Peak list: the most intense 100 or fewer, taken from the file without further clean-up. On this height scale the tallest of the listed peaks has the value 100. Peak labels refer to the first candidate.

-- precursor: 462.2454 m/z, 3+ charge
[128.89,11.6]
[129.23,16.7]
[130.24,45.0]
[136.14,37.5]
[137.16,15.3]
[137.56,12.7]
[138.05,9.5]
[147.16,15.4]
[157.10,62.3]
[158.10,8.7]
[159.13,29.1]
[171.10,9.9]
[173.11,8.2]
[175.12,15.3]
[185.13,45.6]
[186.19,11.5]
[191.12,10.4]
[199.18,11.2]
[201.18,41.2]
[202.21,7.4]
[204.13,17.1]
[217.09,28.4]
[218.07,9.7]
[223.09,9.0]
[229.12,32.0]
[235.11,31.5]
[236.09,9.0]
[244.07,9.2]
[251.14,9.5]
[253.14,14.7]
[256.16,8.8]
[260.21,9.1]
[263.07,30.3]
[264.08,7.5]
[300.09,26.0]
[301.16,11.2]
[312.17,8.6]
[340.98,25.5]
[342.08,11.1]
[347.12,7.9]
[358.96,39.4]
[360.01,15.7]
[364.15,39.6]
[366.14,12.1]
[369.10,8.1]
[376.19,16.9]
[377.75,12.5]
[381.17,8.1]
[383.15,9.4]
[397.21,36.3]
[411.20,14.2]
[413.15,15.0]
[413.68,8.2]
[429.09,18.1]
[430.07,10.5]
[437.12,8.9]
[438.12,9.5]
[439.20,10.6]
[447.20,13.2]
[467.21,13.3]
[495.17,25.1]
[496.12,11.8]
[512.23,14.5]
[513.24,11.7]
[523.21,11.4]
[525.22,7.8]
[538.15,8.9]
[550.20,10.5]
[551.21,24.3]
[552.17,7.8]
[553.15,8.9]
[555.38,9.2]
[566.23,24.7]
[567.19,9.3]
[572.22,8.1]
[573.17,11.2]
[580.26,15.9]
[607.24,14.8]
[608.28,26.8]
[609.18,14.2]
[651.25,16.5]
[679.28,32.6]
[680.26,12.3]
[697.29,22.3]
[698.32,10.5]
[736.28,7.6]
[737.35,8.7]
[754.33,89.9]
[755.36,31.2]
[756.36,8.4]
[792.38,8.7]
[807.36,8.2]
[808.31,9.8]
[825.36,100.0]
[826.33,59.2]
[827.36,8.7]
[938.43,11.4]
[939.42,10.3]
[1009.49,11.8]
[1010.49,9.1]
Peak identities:
m/z 147.16: y1
m/z 260.21: y2
m/z 397.21: y3
m/z 512.23: y4
m/z 697.29: y6
m/z 754.33: y7
m/z 377.75: y7++
m/z 825.36: y8
m/z 938.43: y9
m/z 1009.49: y10
m/z 263.07: b2
m/z 376.19: b3
m/z 447.20: b4
m/z 736.28: y7-H2O
m/z 364.15: b8-H2O++
m/z 235.11: a2
m/z 495.17: y4-NH3 or b10++
m/z 698.32: y6 13C
m/z 755.36: y7 13C
m/z 826.33: y8 13C
m/z 1010.49: y10 13C
Peptide candidates:
1) FDIALAGGQDHLK [high, 99%]
PTMs: none; Precursor error: -0.2 ppm; Share of listed intensity explained: 33%; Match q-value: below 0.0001; Order not shown by the fragments: F1-D2, G8-Q9

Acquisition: Sampled organism(s): Trichodesmium erythraeum IMS101. Experimental condition: strain: IMS101. The enzyme used for digestion was trypsin. The spectra were recorded on Orbitrap Fusion. Fragments were measured at unit resolution, so match them within 0.5 m/z.